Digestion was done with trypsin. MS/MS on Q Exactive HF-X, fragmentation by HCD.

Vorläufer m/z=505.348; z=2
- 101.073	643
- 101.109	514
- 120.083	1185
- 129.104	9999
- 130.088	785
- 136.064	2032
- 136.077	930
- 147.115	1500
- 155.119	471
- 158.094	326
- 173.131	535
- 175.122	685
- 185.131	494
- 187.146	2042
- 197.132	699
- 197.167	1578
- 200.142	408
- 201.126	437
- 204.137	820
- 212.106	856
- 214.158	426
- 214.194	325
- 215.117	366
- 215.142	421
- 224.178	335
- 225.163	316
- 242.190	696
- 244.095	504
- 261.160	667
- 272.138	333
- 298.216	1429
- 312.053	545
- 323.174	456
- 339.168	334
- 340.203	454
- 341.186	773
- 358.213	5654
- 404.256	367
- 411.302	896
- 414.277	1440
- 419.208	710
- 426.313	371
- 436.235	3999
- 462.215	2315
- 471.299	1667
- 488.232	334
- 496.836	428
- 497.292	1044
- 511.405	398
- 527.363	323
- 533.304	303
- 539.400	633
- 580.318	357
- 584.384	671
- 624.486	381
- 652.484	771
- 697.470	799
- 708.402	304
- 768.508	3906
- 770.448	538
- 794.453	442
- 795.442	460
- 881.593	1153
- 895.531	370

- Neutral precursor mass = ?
  1008.681 Da, obtained as 2 × (m/z − 1.00728).

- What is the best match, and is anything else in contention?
  KIALILPNK (secure, 99%)

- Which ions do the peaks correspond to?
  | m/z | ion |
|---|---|
| 147.115 | y1 |
| 261.160 | y2 |
| 358.213 | y3 |
| 471.299 | y4 |
| 584.384 | y5 |
| 697.470 | y6 |
| 768.508 | y7 |
| 881.593 | y8 |
| 242.190 | b2 |
| 426.313 | b4 |
| 539.400 | b5 |
| 652.484 | b6 |
| 129.104 | y1-H2O |
| 130.088 | y1-NH3 |
| 340.203 | y3-H2O |
| 341.186 | y3-NH3 |
| 224.178 | b2-H2O |
| 225.163 | b2-NH3 |
| 101.109 | a1 |
| 214.194 | a2 |
| 511.405 | a5 |
| 624.486 | a6 |
| 496.836 | p-NH3²⁺ |
| 298.216 | int(IAL) |
| 411.302 | int(IALI) |

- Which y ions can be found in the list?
  y1, y2, y3, y4, y5, y6, y7 and y8.